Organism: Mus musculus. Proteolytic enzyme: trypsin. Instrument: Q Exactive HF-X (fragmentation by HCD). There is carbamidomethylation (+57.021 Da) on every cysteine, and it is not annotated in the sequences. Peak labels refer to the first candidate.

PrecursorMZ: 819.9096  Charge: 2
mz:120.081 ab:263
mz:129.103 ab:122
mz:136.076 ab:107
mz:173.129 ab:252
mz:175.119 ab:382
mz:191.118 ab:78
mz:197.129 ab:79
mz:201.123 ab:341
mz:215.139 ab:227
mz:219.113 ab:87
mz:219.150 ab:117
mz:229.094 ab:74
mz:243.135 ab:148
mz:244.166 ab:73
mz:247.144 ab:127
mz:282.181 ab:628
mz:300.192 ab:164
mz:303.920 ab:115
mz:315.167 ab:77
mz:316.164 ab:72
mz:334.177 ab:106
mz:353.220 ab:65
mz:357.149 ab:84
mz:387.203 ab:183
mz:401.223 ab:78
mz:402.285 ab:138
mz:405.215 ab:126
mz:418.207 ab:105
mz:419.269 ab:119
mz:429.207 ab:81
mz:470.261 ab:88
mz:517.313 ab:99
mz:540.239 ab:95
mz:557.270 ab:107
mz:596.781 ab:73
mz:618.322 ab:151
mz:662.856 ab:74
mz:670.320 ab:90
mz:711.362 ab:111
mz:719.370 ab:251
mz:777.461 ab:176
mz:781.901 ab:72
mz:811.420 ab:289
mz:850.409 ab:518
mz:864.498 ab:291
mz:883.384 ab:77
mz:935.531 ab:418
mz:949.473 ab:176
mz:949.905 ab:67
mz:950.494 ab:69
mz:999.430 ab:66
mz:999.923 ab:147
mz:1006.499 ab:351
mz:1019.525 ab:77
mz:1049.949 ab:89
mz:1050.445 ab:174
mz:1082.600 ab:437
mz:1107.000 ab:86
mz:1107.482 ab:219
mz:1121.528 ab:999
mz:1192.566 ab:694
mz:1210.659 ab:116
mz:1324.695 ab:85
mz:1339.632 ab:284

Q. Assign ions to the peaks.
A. 120.081 [imm(F)], 173.129 [a2], 175.119 [y1], 191.118 [FA-CO internal], 201.123 [b2], 219.113 [FA internal], 219.150 [VF-CO internal], 247.144 [VF internal], 282.181 [b3-H2O], 300.192 [b3], 316.164 [SVF-H2O internal], 334.177 [SVF internal], 405.215 [SVFA internal], 418.207 [y3], 596.781 [y11++], 618.322 [y5], 670.320 [y12++], 719.370 [y6], 850.409 [y7], 949.473 [y8], 1006.499 [y9], 1121.528 [y10], 1192.566 [y11], 1339.632 [y12]

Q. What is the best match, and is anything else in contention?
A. LSVFAN[+0.9840]GVMTSIQDR
Estimated probability: 99%

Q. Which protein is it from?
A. ADP-ribosylation factor GTPase-activating protein 3 (Arfgap3, Q9D8S3), residues 506 to 520.

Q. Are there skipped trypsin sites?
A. Count: 0.

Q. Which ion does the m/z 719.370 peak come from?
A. m/z 719.370: y6, the last 6 residues (TSIQDR), charge 1+.